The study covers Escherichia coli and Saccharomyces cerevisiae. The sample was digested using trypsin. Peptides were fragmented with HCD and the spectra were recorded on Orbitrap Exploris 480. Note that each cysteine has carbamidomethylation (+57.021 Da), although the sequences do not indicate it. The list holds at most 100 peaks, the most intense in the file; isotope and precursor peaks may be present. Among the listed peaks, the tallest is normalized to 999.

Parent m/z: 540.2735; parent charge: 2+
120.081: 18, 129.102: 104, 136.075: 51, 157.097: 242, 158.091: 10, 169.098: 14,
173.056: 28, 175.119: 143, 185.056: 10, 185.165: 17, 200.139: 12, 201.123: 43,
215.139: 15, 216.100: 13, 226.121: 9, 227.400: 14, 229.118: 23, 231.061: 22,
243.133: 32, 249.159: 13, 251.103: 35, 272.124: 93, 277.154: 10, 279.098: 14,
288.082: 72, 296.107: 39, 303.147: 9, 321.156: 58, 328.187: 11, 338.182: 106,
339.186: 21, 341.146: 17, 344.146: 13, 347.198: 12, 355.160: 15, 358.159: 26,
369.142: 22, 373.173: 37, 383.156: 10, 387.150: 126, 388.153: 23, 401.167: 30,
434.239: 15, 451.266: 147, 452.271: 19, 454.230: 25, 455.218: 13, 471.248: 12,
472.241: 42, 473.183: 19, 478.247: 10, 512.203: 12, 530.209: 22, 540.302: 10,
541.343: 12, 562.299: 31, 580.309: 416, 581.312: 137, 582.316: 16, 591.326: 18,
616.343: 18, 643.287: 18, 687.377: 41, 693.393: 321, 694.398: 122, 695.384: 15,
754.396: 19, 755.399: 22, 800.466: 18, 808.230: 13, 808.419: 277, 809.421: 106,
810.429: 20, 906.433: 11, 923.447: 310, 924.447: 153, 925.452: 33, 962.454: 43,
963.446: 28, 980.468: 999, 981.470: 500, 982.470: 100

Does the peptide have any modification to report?
Negative.

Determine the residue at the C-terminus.
Residue: arginine (R).

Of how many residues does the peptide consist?
A total of 9 residues.

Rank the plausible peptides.
1. VGDDIEIYR [0.99]

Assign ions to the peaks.
129.102 a2, 136.075 Y immonium, 157.097 b2, 158.091 y1-NH3, 173.056 internal GD, 175.119 y1, 201.123 internal DI-CO, 215.139 internal IE-CO, 229.118 internal DI, 231.061 internal DD, 243.133 internal IE, 249.159 internal IY-CO, 272.124 b3, 277.154 internal IY, 288.082 internal GDD, 321.156 y2-NH3, 338.182 y2, 339.186 y2 isotope, 344.146 internal DDI, 347.198 y5(2+), 358.159 internal DIE, 369.142 b4-H2O, 387.150 b4, 388.153 b4 isotope, 401.167 internal GDDI, 434.239 y3-NH3, 451.266 y3, 452.271 y3 isotope, 471.248 internal DIEI, 562.299 y4-H2O, 580.309 y4, 581.312 y4 isotope, 582.316 y4 2nd isotope, 693.393 y5, 694.398 y5 isotope, 808.419 y6, 809.421 y6 isotope, 810.429 y6 2nd isotope, 923.447 y7, 924.447 y7 isotope, 925.452 y7 2nd isotope, 962.454 y8-H2O, 963.446 y8-NH3, 980.468 y8, 981.470 y8 isotope, 982.470 y8 2nd isotope

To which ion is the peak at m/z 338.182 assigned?
The annotation at m/z 338.182 is y2, which stands for the last 2 residues (YR), charge 1+.

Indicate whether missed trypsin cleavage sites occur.
No.

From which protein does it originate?
Methionine synthase (metH, P13009, Escherichia coli), residues 1007 to 1015.